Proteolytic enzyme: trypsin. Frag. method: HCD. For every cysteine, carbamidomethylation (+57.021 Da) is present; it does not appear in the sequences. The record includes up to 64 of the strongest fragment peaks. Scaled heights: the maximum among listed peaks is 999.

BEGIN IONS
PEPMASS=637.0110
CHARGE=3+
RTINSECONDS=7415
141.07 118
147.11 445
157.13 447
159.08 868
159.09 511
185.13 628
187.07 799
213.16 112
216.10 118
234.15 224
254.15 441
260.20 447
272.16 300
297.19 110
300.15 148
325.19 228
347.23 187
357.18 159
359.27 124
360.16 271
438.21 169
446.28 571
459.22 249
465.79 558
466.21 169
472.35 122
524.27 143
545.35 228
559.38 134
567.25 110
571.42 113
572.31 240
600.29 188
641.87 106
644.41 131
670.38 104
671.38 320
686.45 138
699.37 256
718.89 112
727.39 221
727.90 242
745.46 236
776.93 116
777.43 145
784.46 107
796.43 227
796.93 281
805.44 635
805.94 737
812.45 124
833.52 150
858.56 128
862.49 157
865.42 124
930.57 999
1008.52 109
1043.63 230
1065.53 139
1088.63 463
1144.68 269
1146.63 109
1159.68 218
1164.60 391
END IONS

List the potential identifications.
DALGVDGHTGQLTVVWLK
How sure: secure

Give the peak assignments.
y1 +K 147.11, y2 +L 260.20, y3 +W 446.28, y4 +V 545.35, y5 +V 644.41, y6 +T 745.46, y9 +GQL 1043.63, y10 +T 1144.68, y13(2+) +DGH 727.39, y14(2+) +V 776.93, y15(2+) +G 805.44, b2 +DA 187.07, b3 +L 300.15, b4 +G 357.18, y15-H2O(2+) 796.43, y15-NH3(2+) 796.93, a2 159.08, a3 272.16, int AL-CO 157.13, int AL 185.13, imm. W 159.09, y13(2+) iso1 727.90, y14(2+) iso1 777.43, y15(2+) iso1 805.94

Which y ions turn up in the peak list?
y1, y2, y3, y4, y5, y6, y9, y10, y13, y14 and y15.

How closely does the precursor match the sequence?
Compared with the calculated m/z (637.0108), the error amounts to +0.3 ppm.

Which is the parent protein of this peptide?
Putative membrane protein (Bd3258, Q6MIA8, Bdellovibrio bacteriovorus), residues 157 to 174.

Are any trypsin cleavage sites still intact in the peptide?
Count: 0.